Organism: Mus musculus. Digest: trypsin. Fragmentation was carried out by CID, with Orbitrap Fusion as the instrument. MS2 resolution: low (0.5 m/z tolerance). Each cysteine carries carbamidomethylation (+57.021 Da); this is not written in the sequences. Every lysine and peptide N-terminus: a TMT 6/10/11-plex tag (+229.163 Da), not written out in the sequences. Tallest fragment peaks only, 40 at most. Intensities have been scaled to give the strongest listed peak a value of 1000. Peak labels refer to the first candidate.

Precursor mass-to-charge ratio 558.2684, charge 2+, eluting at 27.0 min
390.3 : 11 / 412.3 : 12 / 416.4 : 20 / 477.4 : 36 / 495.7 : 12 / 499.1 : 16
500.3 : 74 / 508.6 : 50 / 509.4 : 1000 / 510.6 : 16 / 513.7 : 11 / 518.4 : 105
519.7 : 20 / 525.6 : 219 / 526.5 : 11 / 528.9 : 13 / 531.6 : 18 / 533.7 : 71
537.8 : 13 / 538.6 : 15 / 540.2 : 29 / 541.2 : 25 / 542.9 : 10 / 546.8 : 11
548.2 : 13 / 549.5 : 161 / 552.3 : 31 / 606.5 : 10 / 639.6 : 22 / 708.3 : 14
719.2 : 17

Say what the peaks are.
y4 at 477.4 | b3 at 639.6 | parent-H3PO4^2+ at 509.4 | parent-H2O^2+ at 549.5

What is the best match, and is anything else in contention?
S[Phospho]LESSQR
Confidence: very likely, 95%

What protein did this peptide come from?
Disks large-associated protein 1 (Dlgap1, Q9D415), residues 947 to 953.

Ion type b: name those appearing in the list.
b3.

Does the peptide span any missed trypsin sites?
Count: 0.